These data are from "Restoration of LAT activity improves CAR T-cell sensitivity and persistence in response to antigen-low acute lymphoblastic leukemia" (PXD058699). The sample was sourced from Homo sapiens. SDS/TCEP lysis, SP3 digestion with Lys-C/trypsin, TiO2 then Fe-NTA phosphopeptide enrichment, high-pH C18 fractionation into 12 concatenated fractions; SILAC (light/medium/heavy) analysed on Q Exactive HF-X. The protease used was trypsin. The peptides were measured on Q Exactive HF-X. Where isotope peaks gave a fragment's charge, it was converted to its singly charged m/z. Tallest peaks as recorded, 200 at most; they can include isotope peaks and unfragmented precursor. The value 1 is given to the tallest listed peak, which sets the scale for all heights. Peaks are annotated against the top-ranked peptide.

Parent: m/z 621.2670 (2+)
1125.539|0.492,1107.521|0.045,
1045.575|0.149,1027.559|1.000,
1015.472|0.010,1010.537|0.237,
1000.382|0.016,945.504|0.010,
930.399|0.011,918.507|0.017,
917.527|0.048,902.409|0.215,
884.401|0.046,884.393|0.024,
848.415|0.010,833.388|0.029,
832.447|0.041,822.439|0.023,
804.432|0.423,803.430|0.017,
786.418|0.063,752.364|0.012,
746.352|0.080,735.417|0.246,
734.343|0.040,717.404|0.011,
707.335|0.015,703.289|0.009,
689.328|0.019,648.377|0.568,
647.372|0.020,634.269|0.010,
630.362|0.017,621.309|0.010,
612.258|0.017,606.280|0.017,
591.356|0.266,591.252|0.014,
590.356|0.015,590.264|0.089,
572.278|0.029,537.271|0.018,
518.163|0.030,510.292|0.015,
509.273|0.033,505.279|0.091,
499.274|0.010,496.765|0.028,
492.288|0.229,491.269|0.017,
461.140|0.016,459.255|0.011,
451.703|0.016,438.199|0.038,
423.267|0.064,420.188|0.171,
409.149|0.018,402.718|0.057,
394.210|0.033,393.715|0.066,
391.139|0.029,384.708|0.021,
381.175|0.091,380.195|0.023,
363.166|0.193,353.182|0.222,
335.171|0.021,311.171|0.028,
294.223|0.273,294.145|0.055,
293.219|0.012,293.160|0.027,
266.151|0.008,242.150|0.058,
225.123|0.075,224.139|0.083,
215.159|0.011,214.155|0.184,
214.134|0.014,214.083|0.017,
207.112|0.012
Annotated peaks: 214.16 a2+; 215.16 a2+ iso1; 224.14 b2-H2O+; 225.12 b2-NH3+; 242.15 b2+; 294.22 y2+; 311.17 b3-H3PO4+; 391.14 b3-H2O+; 409.15 b3+; 423.27 y3+; 451.70 y8-H3PO4++; 492.29 y4-H3PO4+; 572.28 precursor-H3PO4++; 590.26 y4+; 591.36 y5-H3PO4+; 612.26 precursor-H2O++; 648.38 y6-H3PO4+; 689.33 y5+; 735.42 y7-H3PO4+; 746.35 y6+; 833.39 y7+; 902.41 y8-H3PO4+; 1000.38 y8+
Plausible peptides:
- QLS[Phospho]SGVS[Phospho]EIR[Label:13C(6)] (prob. 99%)
Precursor mass error: -0.2 ppm | Share of listed intensity explained: 39% | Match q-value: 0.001 | Protein match: Heat shock protein beta-1 (HSPB1, P04792) | Location: 80-89 | Protein's organism: Homo sapiens